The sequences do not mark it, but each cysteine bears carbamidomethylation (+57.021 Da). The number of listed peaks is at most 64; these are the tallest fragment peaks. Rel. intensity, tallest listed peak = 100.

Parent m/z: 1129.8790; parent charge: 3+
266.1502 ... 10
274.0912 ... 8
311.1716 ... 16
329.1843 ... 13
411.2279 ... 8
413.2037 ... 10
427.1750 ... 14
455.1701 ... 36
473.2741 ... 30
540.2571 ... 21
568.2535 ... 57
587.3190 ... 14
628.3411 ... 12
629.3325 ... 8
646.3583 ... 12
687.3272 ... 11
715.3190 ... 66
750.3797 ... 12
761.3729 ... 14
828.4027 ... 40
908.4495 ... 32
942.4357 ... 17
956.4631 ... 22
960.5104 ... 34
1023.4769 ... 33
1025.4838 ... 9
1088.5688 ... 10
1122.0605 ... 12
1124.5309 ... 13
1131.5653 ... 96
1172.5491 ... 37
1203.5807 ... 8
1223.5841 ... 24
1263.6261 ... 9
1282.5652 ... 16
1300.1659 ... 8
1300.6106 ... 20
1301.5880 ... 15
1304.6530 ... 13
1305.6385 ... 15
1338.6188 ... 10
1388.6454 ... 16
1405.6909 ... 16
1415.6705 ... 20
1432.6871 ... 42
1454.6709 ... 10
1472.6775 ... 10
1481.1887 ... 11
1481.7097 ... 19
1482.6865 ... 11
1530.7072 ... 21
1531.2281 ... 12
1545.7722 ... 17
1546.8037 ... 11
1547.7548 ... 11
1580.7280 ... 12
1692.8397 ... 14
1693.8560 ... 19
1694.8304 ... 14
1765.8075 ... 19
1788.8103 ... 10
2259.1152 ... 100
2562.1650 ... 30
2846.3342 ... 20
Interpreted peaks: 646.3583: y6; 761.3729: y7; 908.4495: y8; 1023.4769: y9; 1223.5841: y11; 1338.6188: y12; 1580.7280: y14; 1765.8075: y16; 1300.1659: y25++; 2846.3342: y27; 329.1843: b3; 629.3325: b6; 1693.8560: b17; 628.3411: y6-H2O; 311.1716: b3-H2O; 411.2279: b4-NH3; 1305.6385: b25-NH3++
Best hit: QTVVNSCGTVGLVHAVANNQDSIDFDNNSALK (confidence 0.90)
Modifications: only the fixed ones
Calculated mass: 3386.6161 Da
Error: -0.3 ppm
Intensity explained: 21%
Bonds covered: 13 of 31
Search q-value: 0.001
Protein match: Ubiquitin carboxyl-terminal hydrolase (uchl1, Q7ZTI4)
Position in protein: 79-110
Protein's organism: Danio rerio
Observed mass: 3386.615 Da

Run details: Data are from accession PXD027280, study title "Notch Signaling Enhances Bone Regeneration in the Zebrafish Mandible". Derived from Danio rerio. Sample conditions: material: regenerating mandible tissue. The sample was digested using trypsin. The data come from Q Exactive HF. Fragments with a clear isotope pattern were recalculated as singly charged ions.